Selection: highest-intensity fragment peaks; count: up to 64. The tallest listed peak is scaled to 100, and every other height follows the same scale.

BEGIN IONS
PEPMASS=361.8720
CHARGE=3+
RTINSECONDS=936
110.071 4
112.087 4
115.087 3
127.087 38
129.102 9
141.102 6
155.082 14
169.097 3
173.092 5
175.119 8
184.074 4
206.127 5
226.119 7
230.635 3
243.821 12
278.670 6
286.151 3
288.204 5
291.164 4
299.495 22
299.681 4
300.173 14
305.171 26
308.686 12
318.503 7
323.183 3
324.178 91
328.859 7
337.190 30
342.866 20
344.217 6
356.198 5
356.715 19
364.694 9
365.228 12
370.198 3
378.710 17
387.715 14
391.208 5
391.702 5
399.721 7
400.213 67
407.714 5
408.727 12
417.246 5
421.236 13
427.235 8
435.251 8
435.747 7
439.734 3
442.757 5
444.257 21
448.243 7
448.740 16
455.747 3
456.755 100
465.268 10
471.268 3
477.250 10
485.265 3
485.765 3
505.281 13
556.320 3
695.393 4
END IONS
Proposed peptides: {"GPAERRERL": "99%"}
Formula: C44H78N18O14
Calculated mass: 1082.5945 Da
Mass error: -0.3 ppm
Cleavages seen: 6 of 8
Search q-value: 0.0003
Taxon: Homo sapiens
Neutral mass: 1082.594 Da
Fragment ions: {"456.755": "y7-NH3++", "127.087": "a2", "342.866": "y8+++", "356.715": "y5-NH3++", "155.082": "b2", "505.281": "y8-NH3++", "421.236": "y6-NH3++", "365.228": "y5++", "465.268": "y7++", "226.119": "b3", "288.204": "y2", "356.198": "prec-NH3+++", "417.246": "y3", "112.087": "immonium R-NH3", "556.320": "y4-NH3"}

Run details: Species sampled: Homo sapiens. Sample conditions: clinical group: metastatic ovarian cancer; extract: HLA class I immunopeptidome. Protease: none. Fragmentation by HCD; spectra measured on Orbitrap Eclipse.